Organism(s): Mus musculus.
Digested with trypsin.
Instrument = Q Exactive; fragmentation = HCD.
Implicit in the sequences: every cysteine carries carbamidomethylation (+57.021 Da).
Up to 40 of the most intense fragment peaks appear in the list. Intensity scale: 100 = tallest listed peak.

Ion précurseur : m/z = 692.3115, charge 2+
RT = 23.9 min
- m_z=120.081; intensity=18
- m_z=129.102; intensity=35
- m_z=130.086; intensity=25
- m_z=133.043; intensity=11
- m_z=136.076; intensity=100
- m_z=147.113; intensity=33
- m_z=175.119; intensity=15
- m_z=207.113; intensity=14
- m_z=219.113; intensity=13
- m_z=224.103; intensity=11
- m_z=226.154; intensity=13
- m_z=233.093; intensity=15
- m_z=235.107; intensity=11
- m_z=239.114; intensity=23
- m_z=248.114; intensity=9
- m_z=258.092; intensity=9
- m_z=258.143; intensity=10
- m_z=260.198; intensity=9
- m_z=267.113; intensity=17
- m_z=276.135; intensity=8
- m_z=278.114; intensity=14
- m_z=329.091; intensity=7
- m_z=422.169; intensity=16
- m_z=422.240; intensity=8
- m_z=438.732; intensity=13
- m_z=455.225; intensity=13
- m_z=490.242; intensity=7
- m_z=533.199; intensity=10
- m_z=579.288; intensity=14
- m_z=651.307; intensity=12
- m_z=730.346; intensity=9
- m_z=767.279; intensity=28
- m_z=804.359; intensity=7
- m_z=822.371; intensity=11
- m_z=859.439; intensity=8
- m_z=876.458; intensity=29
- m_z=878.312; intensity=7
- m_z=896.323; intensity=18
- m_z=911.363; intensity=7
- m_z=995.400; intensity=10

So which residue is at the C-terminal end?
Lysine (K).

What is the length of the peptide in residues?
11 residues.

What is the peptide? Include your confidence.
YNDDPKNDFQK (confident)

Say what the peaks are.
y1 +K 147.113; y3 +FQ 422.240; y5 +ND 651.307; y7 +PK 876.458; y7(2+) 438.732; b2 +YN 278.114; y1-H2O 129.102; y1-NH3 130.086; y2-NH3 258.143; internal PK 226.154; internal FQ 276.135; internal DPKN 455.225; immonium F 120.081; immonium Y 136.076

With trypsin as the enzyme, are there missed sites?
n = 1; after K6.

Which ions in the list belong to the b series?
b2.

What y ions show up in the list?
y1, y3, y5 and y7.